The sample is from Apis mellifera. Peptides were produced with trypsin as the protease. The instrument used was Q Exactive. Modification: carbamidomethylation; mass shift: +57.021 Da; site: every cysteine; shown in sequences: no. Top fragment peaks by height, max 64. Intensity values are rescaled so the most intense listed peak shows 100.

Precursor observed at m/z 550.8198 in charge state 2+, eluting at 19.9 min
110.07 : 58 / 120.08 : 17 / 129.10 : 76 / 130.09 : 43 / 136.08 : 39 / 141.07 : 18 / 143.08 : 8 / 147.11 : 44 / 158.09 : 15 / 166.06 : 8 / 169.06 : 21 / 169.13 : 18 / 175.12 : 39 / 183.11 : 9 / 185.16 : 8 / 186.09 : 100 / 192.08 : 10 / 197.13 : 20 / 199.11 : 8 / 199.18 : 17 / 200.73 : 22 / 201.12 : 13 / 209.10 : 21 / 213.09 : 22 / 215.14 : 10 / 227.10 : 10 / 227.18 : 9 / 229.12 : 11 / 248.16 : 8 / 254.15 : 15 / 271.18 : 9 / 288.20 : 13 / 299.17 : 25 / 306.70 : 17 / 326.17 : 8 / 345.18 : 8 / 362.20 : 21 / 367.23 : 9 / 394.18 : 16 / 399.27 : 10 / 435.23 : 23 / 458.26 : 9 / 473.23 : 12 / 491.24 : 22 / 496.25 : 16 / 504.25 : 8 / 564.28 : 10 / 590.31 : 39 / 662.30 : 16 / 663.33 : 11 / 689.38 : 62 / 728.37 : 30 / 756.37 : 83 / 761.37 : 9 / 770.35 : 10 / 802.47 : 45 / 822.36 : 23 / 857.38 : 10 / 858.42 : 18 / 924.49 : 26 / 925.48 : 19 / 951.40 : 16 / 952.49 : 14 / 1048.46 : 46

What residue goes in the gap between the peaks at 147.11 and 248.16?
The observed gap, 101.05, agrees with the residue mass of threonine (T), 101.05.

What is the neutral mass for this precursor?
1099.625 Da, obtained as 2 × (m/z − 1.00728).

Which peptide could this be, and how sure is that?
ANIIVVENTK
How sure: very strong, 99%

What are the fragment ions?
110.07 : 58 none / 120.08 : 17 none / 129.10 : 76 y1-H2O / 130.09 : 43 y1-NH3 / 136.08 : 39 none / 141.07 : 18 none / 143.08 : 8 none / 147.11 : 44 y1 / 158.09 : 15 a2 / 166.06 : 8 none / 169.06 : 21 b2-NH3 / 169.13 : 18 none / 175.12 : 39 none / 183.11 : 9 none / 185.16 : 8 none / 186.09 : 100 b2 / 192.08 : 10 none / 197.13 : 20 none / 199.11 : 8 none / 199.18 : 17 none / 200.73 : 22 none / 201.12 : 13 none / 209.10 : 21 none / 213.09 : 22 none / 215.14 : 10 none / 227.10 : 10 none / 227.18 : 9 none / 229.12 : 11 none / 248.16 : 8 y2 / 254.15 : 15 none / 271.18 : 9 a3 / 288.20 : 13 none / 299.17 : 25 b3 / 306.70 : 17 none / 326.17 : 8 none / 345.18 : 8 y3-NH3 / 362.20 : 21 y3 / 367.23 : 9 none / 394.18 : 16 none / 399.27 : 10 none / 435.23 : 23 none / 458.26 : 9 none / 473.23 : 12 y4-H2O / 491.24 : 22 y4 / 496.25 : 16 none / 504.25 : 8 none / 564.28 : 10 none / 590.31 : 39 y5 / 662.30 : 16 none / 663.33 : 11 none / 689.38 : 62 y6 / 728.37 : 30 none / 756.37 : 83 none / 761.37 : 9 none / 770.35 : 10 none / 802.47 : 45 y7 / 822.36 : 23 none / 857.38 : 10 none / 858.42 : 18 none / 924.49 : 26 none / 925.48 : 19 none / 951.40 : 16 none / 952.49 : 14 none / 1048.46 : 46 none

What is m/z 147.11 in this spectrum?
The signal at m/z 147.11 corresponds to y1, namely the last residue (K), charge 1+.

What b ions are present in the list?
b2 and b3.

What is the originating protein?
long-chain-fatty-acid--CoA ligase (551837, A0A7M7H593), residues 176 to 185.